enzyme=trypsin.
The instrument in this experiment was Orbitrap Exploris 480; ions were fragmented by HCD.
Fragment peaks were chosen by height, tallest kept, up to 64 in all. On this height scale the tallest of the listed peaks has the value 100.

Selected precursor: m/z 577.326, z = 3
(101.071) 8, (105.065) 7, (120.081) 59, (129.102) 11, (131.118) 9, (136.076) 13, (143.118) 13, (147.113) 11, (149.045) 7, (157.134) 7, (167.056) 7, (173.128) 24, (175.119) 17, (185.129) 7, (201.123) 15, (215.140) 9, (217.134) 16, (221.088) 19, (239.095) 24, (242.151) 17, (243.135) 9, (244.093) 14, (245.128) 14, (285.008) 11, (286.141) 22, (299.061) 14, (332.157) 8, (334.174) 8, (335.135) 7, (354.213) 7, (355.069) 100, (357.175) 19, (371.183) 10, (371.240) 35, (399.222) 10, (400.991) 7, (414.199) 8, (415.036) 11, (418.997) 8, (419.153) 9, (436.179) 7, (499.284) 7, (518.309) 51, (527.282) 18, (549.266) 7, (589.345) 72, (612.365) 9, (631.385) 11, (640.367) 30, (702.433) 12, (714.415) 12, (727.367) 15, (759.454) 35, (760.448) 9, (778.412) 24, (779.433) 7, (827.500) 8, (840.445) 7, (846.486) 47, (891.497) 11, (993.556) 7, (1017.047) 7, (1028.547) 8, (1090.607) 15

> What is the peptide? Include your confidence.
- LQDGILPFSGLAFPVR, 99%

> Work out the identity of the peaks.
175.12 [y(1)], 371.24 [y(3)], 518.31 [y(4)], 589.35 [y(5)], 702.43 [y(6)], 759.45 [y(7)], 846.49 [y(8)], 993.56 [y(9)], 1090.61 [y(10)], 242.15 [b(2)], 357.18 [b(3)], 414.20 [b(4)], 527.28 [b(5)], 640.37 [b(6)], 1028.55 [b(10)], 354.21 [y(3)-17], 499.28 [a(5)], 157.13 [LA-28 internal], 185.13 [LA internal], 217.13 [PF-28 internal], 244.09 [QD internal], 245.13 [PF internal], 286.14 [DGI internal], 399.22 [DGIL internal], 101.07 [immonium Q], 120.08 [immonium F]

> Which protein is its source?
Regulator of flagellar and motility genes, also regulates rem (visR, Q1MLG2, Rhizobium johnstonii), residues 121 to 136 (not unique: other genes encoding it, 13).

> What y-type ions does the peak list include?
y1, y3, y4, y5, y6, y7, y8, y9 and y10.

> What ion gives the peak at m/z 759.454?
m/z 759.454 is assigned as y(7), that is, the last 7 residues (GLAFPVR), charge 1+.